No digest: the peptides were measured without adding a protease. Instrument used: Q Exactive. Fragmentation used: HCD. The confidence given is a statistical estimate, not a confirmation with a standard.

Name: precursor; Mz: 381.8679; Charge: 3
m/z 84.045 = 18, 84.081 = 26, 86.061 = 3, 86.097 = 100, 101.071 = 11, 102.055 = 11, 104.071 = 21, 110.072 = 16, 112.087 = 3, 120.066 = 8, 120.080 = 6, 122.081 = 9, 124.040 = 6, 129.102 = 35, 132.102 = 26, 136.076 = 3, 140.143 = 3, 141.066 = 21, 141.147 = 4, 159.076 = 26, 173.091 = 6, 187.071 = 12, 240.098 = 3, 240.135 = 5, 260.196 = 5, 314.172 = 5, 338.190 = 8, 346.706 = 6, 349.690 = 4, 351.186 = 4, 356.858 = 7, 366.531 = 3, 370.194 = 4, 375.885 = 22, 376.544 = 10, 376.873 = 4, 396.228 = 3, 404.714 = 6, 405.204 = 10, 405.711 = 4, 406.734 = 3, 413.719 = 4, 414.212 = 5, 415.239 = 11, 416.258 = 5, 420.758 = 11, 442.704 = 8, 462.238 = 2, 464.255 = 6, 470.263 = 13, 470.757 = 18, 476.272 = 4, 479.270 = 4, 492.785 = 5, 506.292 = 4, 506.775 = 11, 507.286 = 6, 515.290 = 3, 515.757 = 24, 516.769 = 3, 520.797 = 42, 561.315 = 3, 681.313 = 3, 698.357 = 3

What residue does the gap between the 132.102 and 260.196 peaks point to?
Subtraction gives 128.094, which matches the residue mass of lysine (K) (128.095).

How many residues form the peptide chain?
It contains 9 residues.

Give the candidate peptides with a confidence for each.
#1 GEQHRFEKL: confident

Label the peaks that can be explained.
* 84.045 = immonium E-H2O
* 84.081 = immonium K-NH3
* 86.097 = immonium L/I
* 101.071 = immonium Q
* 102.055 = immonium E
* 110.072 = immonium H
* 112.087 = immonium R-NH3
* 120.080 = immonium F
* 132.102 = y1+
* 159.076 = a2+
* 187.071 = b2+
* 260.196 = y2+
* 338.190 = y5-NH3++
* 346.706 = y5++
* 415.239 = y6++
* 442.704 = b7++
* 470.263 = y7-H2O++
* 470.757 = y7-NH3++
* 479.270 = y7++
* 561.315 = internal RFEK